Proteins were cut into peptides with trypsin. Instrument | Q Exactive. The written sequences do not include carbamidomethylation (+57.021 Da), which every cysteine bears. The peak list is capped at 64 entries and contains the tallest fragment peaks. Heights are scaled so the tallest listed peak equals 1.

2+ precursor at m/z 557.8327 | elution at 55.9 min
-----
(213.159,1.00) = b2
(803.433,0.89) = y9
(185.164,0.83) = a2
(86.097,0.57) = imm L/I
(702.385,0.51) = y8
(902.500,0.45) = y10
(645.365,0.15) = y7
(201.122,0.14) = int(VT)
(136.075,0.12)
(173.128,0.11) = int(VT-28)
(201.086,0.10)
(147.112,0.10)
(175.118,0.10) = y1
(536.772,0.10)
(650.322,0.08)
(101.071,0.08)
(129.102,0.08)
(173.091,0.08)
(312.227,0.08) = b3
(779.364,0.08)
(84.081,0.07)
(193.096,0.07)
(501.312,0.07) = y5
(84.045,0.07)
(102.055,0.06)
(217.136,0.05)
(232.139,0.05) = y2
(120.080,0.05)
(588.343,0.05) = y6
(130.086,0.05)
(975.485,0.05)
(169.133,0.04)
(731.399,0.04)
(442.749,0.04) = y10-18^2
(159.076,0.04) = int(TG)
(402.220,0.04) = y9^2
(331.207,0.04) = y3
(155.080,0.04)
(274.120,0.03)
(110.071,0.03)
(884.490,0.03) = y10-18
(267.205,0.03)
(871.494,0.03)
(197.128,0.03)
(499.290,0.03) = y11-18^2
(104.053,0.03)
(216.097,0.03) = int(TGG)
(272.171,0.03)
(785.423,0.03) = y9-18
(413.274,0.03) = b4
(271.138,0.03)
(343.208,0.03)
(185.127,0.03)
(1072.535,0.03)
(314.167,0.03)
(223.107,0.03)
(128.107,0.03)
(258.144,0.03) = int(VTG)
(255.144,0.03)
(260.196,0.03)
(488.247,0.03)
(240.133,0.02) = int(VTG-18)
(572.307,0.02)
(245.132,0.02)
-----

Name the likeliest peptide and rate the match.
{"VLVTGGSGLVGR": 0.99}

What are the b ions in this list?
b2, b3 and b4.

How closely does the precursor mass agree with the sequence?
Calculation gives m/z 557.8326, hence an error of +0.2 ppm.

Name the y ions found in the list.
y1, y2, y3, y5, y6, y7, y8, y9 and y10.

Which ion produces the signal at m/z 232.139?
For m/z 232.139, the assignment is y2: the last 2 residues (GR), charge 1+.